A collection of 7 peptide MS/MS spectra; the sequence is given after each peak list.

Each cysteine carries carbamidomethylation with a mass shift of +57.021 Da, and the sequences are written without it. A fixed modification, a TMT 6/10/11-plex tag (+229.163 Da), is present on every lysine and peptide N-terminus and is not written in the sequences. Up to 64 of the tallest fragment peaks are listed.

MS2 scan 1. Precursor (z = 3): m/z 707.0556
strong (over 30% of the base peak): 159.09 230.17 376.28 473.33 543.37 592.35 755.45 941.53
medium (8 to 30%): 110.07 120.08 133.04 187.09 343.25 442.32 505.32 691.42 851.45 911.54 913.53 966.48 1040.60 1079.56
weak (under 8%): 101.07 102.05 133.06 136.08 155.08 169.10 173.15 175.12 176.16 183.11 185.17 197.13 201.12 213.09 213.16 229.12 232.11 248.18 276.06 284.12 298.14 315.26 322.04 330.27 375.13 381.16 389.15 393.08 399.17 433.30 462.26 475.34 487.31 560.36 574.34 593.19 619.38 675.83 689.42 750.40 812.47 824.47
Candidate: IVTPDWVLDCVSEK
Reliability: confident
Other contenders: none in contention
Annotation:
376.28: y1
505.32: y2
592.35: y3
691.42: y4
851.45: y5
966.48: y6
1079.56: y7
343.25: b1
442.32: b2
543.37: b3
755.45: b5
941.53: b6
1040.60: b7
487.31: y2-H2O
574.34: y3-H2O
315.26: a1
913.53: a6
183.11: internal VT-H2O
185.17: internal VL-CO
201.12: internal VT
213.09: internal PD
213.16: internal VL
229.12: internal LD
276.06: internal DC
375.13: internal DCV
389.15: internal LDC
399.17: internal PDW
102.05: E immonium
133.04: C(cam) immonium
159.09: W immonium
230.17: intact tag

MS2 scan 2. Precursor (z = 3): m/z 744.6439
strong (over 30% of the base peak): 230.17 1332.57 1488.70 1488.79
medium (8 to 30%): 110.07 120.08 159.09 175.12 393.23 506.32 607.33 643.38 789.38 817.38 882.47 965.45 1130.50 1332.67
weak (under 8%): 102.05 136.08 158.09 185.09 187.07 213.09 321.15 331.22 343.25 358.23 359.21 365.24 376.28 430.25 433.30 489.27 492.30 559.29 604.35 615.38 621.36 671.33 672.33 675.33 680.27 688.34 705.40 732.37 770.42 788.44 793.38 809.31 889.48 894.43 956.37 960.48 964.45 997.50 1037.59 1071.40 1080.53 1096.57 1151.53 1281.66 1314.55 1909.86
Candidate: QMADGGWGEDFESCEER
Reliability: confident
Other contenders: none in contention
Annotation:
175.12: y1
680.27: y5
809.31: y6
956.37: y7
1071.40: y8
358.23: b1
489.27: b2
675.33: b4
789.38: b6
158.09: y1-NH3
102.05: E immonium
120.08: F immonium
159.09: W immonium
230.17: intact tag

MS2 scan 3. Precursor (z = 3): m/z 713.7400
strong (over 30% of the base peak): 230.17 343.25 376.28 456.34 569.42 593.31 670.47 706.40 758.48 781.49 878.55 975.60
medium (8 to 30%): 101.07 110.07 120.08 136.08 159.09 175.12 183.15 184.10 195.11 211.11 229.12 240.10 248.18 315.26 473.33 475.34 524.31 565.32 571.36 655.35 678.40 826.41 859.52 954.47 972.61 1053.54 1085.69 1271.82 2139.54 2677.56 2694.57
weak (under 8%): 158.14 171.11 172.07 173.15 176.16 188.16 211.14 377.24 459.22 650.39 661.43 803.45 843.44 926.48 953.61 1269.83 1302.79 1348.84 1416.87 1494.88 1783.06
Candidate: SFELPPYTPPPILSPVR
Reliability: confident
Other contenders: none in contention
Annotation:
175.12: y1
571.36: y5
781.49: y7
878.55: y8
975.60: y9
593.31: b3
706.40: b4
803.45: b5
565.32: a3
678.40: a4
459.22: internal PPYT
120.08: F immonium
136.08: Y immonium
230.17: intact tag

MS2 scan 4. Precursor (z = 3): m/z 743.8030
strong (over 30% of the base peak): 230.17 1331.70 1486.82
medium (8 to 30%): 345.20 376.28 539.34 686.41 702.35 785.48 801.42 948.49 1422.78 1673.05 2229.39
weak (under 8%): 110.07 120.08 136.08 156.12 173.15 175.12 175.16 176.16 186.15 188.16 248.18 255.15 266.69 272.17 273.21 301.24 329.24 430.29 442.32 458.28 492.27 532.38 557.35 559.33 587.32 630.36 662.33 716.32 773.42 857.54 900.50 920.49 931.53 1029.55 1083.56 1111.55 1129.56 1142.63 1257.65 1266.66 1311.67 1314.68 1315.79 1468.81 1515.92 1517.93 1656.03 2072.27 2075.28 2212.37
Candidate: VLDPFTIKPLDRK
Reliability: probable
Other contenders: none in contention
Annotation:
376.28: y1
532.38: y2
266.69: y2++
857.54: y5
1673.05: y10
329.24: b1
442.32: b2
557.35: b3
1656.03: y10-NH3
539.34: b3-H2O
301.24: a1
2229.39: parent
120.08: F immonium
230.17: intact tag

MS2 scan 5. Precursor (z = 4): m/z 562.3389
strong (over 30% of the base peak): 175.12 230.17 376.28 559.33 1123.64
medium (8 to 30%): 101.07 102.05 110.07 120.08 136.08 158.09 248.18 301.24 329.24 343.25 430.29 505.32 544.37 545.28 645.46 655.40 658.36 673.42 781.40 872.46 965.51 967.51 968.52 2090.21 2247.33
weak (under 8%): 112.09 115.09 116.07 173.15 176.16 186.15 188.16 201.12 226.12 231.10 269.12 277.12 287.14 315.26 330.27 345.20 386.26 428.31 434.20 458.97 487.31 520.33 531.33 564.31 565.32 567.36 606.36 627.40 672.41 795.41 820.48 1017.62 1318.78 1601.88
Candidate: DAELVDKSVADLKR
Reliability: confident
Other contenders: none in contention
Annotation:
175.12: y1
645.46: y3
1017.62: y7
458.97: y8+++
345.20: b1
545.28: b3
658.36: b4
872.46: b6
1601.88: b11
158.09: y1-NH3
102.05: E immonium
112.09: R-NH3 immonium
230.17: intact tag

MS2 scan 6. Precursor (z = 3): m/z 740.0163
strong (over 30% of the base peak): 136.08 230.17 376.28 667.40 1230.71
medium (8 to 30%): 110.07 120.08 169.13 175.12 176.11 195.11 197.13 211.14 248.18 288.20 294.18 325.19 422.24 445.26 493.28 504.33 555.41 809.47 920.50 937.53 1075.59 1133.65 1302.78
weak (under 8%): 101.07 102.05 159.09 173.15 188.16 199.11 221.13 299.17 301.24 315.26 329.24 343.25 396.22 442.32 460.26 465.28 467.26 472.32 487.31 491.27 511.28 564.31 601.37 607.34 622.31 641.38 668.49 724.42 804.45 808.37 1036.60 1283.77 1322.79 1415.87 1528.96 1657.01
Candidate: SSSMADGDNSYCLEAIIR
Reliability: probable
Other contenders: none in contention
Annotation:
175.12: y1
288.20: y2
472.32: y4
601.37: y5
491.27: b3
622.31: b4
808.37: b6
102.05: E immonium
136.08: Y immonium
230.17: intact tag

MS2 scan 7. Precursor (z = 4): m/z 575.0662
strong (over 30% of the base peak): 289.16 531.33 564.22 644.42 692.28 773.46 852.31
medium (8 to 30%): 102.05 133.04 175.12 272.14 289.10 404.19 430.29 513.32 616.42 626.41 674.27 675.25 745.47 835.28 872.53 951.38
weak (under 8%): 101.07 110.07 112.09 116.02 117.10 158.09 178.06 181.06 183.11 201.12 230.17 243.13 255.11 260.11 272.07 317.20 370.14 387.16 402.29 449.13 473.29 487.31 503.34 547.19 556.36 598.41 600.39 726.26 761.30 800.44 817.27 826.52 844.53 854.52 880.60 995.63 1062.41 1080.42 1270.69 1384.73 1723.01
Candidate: ATAPTELNCDDFKK
Reliability: probable
Other contenders: none in contention
Annotation:
880.60: y3
995.63: y4
1270.69: y6
1384.73: y7
473.29: b3
800.44: b6
102.05: E immonium
133.04: C(cam) immonium
230.17: intact tag

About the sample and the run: Source organism: Homo sapiens. Peptides were produced with trypsin as the protease. Run on Q Exactive HF-X. Processing: isotope clusters collapsed and converted to charge 1; other peaks left as measured.